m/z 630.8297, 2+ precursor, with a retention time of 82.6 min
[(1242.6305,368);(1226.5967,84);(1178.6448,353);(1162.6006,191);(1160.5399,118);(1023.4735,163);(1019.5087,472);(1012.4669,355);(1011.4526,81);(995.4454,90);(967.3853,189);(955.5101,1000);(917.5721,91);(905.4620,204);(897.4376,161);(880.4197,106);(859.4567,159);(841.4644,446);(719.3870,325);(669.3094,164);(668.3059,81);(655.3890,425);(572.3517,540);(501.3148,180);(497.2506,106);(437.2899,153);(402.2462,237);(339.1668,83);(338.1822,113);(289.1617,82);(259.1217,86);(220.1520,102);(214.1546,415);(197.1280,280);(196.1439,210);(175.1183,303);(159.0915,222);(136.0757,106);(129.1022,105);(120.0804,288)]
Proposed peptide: QINWM(+15.99)AVLNR [99%]
Modified residues: oxidation on M5
Chemical formula: C55H89N17O15S
Calculated mass: 1259.6445 Da
Intensity explained: 55%
Bonds covered: 8 of 9
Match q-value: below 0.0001
Ions assigned: imm. W = 159.0915, y1 = 175.1183, a2 = 214.1546, y2 = 289.1617, b3-H2O = 338.1822, b3-NH3 = 339.1668, y3 = 402.2462, y4 = 501.3148, y5 = 572.3517, y6-CH4SO = 655.3890, y6 = 719.3870, y7-CH4SO = 841.4644, y7 = 905.4620, y8-CH4SO = 955.5101, y8 = 1019.5087

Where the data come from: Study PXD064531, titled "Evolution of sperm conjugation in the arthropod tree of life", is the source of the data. Conditions of this sample: organism: Cuerna striata; material: spermatostyles (pooled from several males); extract: SDS-PAGE gel slice, in-gel tryptic digest; fraction: gel slice 4. Peptides were produced with trypsin as the protease. Mass spectrometer used: Orbitrap Fusion Lumos.